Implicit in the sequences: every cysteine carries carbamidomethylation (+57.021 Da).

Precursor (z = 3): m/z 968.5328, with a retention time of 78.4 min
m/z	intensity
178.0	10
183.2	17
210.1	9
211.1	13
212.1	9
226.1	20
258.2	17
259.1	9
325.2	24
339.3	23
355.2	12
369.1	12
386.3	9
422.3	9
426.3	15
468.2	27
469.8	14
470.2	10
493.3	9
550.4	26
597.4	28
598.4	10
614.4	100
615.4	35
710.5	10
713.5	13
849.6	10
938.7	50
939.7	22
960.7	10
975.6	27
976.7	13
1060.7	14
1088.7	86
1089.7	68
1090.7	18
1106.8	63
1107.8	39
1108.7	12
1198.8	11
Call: KGGPPLPQEAIPLQEELPAPQVPIEQK
Reliability: 90%
Competing matches: n/a
Modifications: none | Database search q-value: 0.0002 | Residues the ladder does not order: K1-L6, P7-A10, P12-L17, P18-A19, P20-Q21, P23-K27
Assigned peaks:
m/z 614.4: y5
m/z 713.5: y6
m/z 938.7: y8
m/z 469.8: y8++
m/z 1106.8: y10
m/z 550.4: b6
m/z 975.6: b10
m/z 1088.7: b11
m/z 258.2: y2-NH3
m/z 386.3: y3-H2O
m/z 597.4: y5-NH3
m/z 226.1: b3-NH3
m/z 1060.7: a11
m/z 598.4: y5-NH3 13C
m/z 615.4: y5 13C
m/z 939.7: y8 13C
m/z 976.7: b10 13C
m/z 1089.7: b11 13C
m/z 1107.8: y10 13C

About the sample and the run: Proteolysis was carried out with trypsin. Fragmentation = HCD. Fragment m/z values are accurate only to about 0.5.